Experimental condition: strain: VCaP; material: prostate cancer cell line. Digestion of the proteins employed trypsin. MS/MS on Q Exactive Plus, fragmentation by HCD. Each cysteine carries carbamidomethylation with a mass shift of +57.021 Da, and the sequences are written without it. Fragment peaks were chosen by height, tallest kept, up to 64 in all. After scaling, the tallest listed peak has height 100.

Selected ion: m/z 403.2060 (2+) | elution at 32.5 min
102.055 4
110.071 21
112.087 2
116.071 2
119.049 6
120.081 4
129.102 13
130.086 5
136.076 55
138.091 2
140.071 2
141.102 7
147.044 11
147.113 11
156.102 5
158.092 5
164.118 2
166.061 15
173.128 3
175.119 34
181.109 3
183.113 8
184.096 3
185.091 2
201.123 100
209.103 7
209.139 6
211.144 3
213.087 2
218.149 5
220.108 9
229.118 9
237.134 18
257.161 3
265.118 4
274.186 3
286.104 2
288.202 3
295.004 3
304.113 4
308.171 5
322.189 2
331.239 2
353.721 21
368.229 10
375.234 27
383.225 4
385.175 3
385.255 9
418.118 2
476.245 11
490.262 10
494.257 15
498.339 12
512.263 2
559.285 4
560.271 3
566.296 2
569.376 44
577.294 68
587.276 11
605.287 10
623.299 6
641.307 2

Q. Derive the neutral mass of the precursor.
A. 804.397 Da; that is (m/z − 1.00728) times 2.

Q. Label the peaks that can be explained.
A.
m/z 175.119: y(1)
m/z 274.186: y(2)
m/z 375.234: y(3)
m/z 490.262: y(4)
m/z 577.294: y(5)
m/z 229.118: b(2)
m/z 158.092: y(1)-17
m/z 257.161: y(2)-17
m/z 559.285: y(5)-18
m/z 560.271: y(5)-17
m/z 201.123: a(2)
m/z 286.104: internal SDT-18
m/z 304.113: internal SDT
m/z 112.087: imm(R-17)

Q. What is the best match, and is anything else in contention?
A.
- DLSDTVR (99%)
Probable second peptide in the scan: VHAIPLR [z=2] - b(2) 237.134, y(2) 288.202, b(3) 308.171, y(3) 385.255, y(4) 498.339, y(5) 569.376